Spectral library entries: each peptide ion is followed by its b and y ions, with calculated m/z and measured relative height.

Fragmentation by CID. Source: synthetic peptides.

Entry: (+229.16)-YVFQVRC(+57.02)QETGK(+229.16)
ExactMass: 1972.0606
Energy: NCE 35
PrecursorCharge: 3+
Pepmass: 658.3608
mz_array: [376.276, 393.234, 433.297, 492.302, 511.803, 534.345, 554.293, 591.818, 639.370, 663.387, 667.856, 720.369, 741.390, 767.429, 770.893, 791.446, 799.403, 866.497, 951.477]
intensity_array: [18, 44, 44, 41, 41, 91, 15, 15, 38, 26, 9, 47, 100, 50, 9, 94, 6, 29, 29]
label: ["y1", "b1", "y2", "b2", "b6^2", "y3", "y7^2", "b7^2", "b3", "y4", "y9^2", "b9^2", "y10^2", "b4", "b10^2", "y5", "b11^2", "b5", "y6"]

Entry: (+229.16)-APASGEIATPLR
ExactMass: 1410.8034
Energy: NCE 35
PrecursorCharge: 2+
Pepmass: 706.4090
mz_array: [301.207, 385.256, 469.297, 486.303, 556.329, 557.341, 613.351, 670.425, 742.393, 799.467, 855.477, 856.489, 926.514, 943.521, 1014.558, 1027.562, 1111.611, 1237.699]
intensity_array: [35, 4, 5, 3, 7, 5, 2, 21, 23, 1, 7, 8, 11, 9, 4, 18, 100, 5]
label: ["b1", "y3", "b3", "y4", "b4", "y5", "b5", "y6", "b6", "y7", "b7", "y8", "b8", "y9", "y10", "b9", "y11", "b11"]

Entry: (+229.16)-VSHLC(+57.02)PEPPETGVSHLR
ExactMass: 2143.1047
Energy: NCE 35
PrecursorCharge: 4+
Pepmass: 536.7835
mz_array: [175.119, 213.135, 256.651, 277.168, 288.203, 306.185, 329.239, 333.710, 334.696, 364.865, 385.219, 407.879, 413.726, 416.271, 425.262, 440.230, 449.741, 462.252, 493.573, 498.267, 512.294, 526.773, 546.793, 553.330, 575.300, 605.965, 611.362, 619.644, 623.826, 657.338, 659.841, 666.414, 668.384, 688.348, 738.871, 739.856, 767.382, 769.432, 796.398, 816.916, 826.444, 860.432, 898.474, 995.527, 1052.540, 1092.580]
intensity_array: [3, 4, 10, 9, 6, 4, 2, 11, 9, 3, 27, 2, 73, 5, 14, 15, 2, 3, 15, 9, 54, 55, 100, 33, 44, 2, 14, 4, 2, 5, 74, 19, 29, 54, 7, 21, 44, 21, 1, 7, 15, 2, 4, 4, 10, 5]
label: ["y1", "y3^2", "y4^2", "b3^2", "y2", "y5^2", "b1", "b4^2", "y6^2", "y10^3", "y7^2", "y11^3", "b5^2", "b2", "y3", "y12^3", "y8^2", "b6^2", "y13^3", "y9^2", "y4", "b7^2", "y10^2", "b3", "b8^2", "y16^3", "y5", "b15^3", "b9^2", "b16^3", "y12^2", "b4", "y6", "b10^2", "b11^2", "y13^2", "b12^2", "y7", "y14^2", "b13^2", "b5", "b14^2", "y8", "y9", "b7", "y10"]

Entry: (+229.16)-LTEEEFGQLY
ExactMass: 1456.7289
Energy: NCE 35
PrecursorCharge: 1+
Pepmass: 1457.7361
mz_array: [444.302, 573.345, 702.387, 831.430, 978.498, 1035.520, 1163.578, 1276.662]
intensity_array: [2, 8, 16, 34, 30, 21, 100, 79]
label: ["b2", "b3", "b4", "b5", "b6", "b7", "b8", "b9"]

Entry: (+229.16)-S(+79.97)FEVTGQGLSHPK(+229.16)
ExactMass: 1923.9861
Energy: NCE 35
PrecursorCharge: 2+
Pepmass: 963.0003
mz_array: [376.276, 397.169, 473.328, 544.237, 577.330, 610.387, 673.280, 691.385, 697.419, 726.840, 764.920, 772.348, 775.366, 810.503, 867.525, 873.396, 995.584, 1052.605, 1058.476, 1115.497, 1153.653, 1228.581, 1252.721, 1315.613, 1381.764, 1452.672, 1528.832, 1549.725]
intensity_array: [17, 4, 100, 2, 1, 12, 10, 2, 12, 2, 2, 15, 18, 5, 20, 5, 3, 16, 8, 2, 20, 6, 9, 1, 4, 11, 7, 4]
label: ["y1", "b1", "y2", "b2", "y9^2", "y3", "b3", "y11^2", "y4", "b11^2", "y12^2", "b4", "b12^2", "y5", "y6", "b5", "y7", "y8", "b7", "b8", "y9", "b9", "y10", "b10", "y11", "b11", "y12", "b12"]

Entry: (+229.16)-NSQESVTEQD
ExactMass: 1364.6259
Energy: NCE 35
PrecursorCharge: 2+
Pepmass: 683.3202
mz_array: [262.103, 344.213, 391.146, 431.245, 492.194, 559.304, 591.262, 688.346, 775.378, 807.337, 874.447, 935.395, 975.494, 1022.427, 1104.537]
intensity_array: [15, 2, 6, 3, 37, 11, 6, 5, 10, 5, 100, 2, 28, 1, 33]
label: ["y2", "b1", "y3", "b2", "y4", "b3", "y5", "b4", "b5", "y7", "b6", "y8", "b7", "y9", "b8"]

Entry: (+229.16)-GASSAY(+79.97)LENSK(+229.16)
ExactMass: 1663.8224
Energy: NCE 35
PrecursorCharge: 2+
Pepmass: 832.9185
mz_array: [287.192, 358.229, 376.276, 445.261, 463.308, 532.293, 567.276, 577.351, 603.330, 689.826, 706.393, 819.477, 846.360, 959.444, 1062.507, 1088.486, 1133.544, 1202.529, 1220.576, 1289.561, 1307.608, 1378.645]
intensity_array: [24, 66, 59, 63, 58, 42, 2, 100, 40, 8, 46, 36, 31, 29, 34, 71, 44, 54, 54, 27, 58, 15]
label: ["b1", "b2", "y1", "b3", "y2", "b4", "y7^2", "y3", "b5", "y10^2", "y4", "y5", "b6", "b7", "y6", "b8", "y7", "b9", "y8", "b10", "y9", "y10"]

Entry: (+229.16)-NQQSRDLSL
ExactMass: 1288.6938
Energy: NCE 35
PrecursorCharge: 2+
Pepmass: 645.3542
mz_array: [219.134, 344.213, 422.235, 472.272, 479.749, 536.291, 579.807, 600.330, 603.346, 687.362, 690.378, 818.437, 946.495, 958.490]
intensity_array: [2, 6, 13, 9, 100, 2, 40, 10, 2, 9, 6, 5, 7, 1]
label: ["y2", "b1", "b5^2", "b2", "b6^2", "b7^2", "b8^2", "b3", "y5", "b4", "y6", "y7", "y8", "b6"]

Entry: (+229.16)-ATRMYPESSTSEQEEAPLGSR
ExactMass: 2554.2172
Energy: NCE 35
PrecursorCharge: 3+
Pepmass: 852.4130
mz_array: [265.158, 279.682, 301.207, 319.172, 345.202, 365.198, 402.255, 426.734, 432.257, 475.260, 493.749, 529.309, 539.781, 558.356, 583.297, 600.346, 601.786, 626.813, 652.310, 677.337, 689.397, 720.853, 729.389, 739.342, 785.374, 803.863, 858.432, 913.925, 933.921, 949.513, 978.446, 986.490, 1013.965, 1062.491, 1077.492, 1078.555, 1115.533, 1119.033, 1128.016, 1147.544, 1165.587, 1191.060, 1202.565, 1252.619, 1303.612, 1353.667, 1390.645, 1440.699, 1477.677, 1569.742, 1606.719, 1697.800, 1703.772]
intensity_array: [1, 4, 2, 4, 3, 1, 1, 5, 2, 5, 2, 39, 23, 4, 11, 61, 2, 11, 1, 19, 6, 18, 40, 2, 60, 3, 15, 65, 1, 4, 100, 27, 61, 8, 5, 11, 11, 11, 6, 6, 4, 15, 19, 3, 6, 3, 4, 3, 11, 5, 1, 1, 3]
label: ["y5^2", "b3^2", "b1", "y3", "b4^2", "y7^2", "b2", "b5^2", "y4", "b6^2", "y9^2", "y5", "b7^2", "b3", "b8^2", "y6", "y11^2", "b9^2", "y12^2", "b10^2", "b4", "b11^2", "y7", "y14^2", "b12^2", "y15^2", "y8", "b14^2", "y17^2", "b6", "b15^2", "y9", "b16^2", "b17^2", "y19^2", "b7", "y10", "b18^2", "y20^2", "b19^2", "b8", "b20^2", "y11", "b9", "y12", "b10", "y13", "b11", "y14", "b12", "y15", "b13", "y16"]